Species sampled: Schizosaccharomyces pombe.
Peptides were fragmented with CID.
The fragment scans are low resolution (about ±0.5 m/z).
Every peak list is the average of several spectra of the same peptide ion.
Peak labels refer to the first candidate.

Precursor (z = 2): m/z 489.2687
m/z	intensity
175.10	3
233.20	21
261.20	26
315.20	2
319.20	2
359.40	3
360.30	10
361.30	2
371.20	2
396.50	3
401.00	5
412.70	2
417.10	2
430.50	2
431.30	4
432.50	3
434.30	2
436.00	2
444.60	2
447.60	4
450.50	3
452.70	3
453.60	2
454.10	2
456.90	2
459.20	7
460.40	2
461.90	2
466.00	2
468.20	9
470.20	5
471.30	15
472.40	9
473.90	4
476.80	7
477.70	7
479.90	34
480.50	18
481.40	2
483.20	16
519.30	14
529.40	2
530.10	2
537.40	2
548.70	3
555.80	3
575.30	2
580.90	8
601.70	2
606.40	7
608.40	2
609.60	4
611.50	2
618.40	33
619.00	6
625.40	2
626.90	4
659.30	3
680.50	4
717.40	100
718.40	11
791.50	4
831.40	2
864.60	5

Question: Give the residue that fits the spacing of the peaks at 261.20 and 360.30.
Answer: A gap of 99.10 fits valine (V), residue mass 99.07.

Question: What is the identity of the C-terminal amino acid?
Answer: Residue: lysine (K).

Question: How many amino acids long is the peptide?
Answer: Its length is 9 residues.

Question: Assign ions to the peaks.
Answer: y7 = 717.40, p-H2O^2+ = 479.90, y6 = 618.40, b2 = 261.20, a2 = 233.20, y5 = 519.30, y7 13C = 718.40, b3 = 360.30, b3 13C = 361.30, y3 = 319.20, b8 = 831.40

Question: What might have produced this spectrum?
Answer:
* IFVVAEGDK (confidence 0.99)